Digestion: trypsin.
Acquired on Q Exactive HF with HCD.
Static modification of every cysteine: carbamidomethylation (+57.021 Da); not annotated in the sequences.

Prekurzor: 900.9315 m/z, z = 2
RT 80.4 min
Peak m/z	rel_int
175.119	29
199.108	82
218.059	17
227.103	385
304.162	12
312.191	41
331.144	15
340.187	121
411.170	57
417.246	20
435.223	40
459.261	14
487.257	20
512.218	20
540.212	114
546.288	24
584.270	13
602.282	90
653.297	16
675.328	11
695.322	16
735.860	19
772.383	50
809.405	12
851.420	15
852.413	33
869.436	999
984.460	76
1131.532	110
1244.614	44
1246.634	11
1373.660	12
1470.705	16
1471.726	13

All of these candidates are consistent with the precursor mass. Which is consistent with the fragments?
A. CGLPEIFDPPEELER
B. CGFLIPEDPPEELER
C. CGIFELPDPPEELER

Chosen: A (CGLPEIFDPPEELER). Matched b and y ions by option: 16 for A, 10 for B and 13 for C.

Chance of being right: 99%
Interpreted peaks: 175.119 = y1; 304.162 = y2; 417.246 = y3; 546.288 = y4; 675.328 = y5; 772.383 = y6; 869.436 = y7; 435.223 = y7++; 984.460 = y8; 1131.532 = y9; 1244.614 = y10; 1373.660 = y11; 1470.705 = y12; 735.860 = y12++; 218.059 = b2; 331.144 = b3; 851.420 = y7-H2O; 852.413 = y7-NH3; 199.108 = int. PE-CO; 227.103 = int. PE; 340.187 = int. LPE; 487.257 = int. PEIF; 602.282 = int. PEIFD; 695.322 = int. PPEELE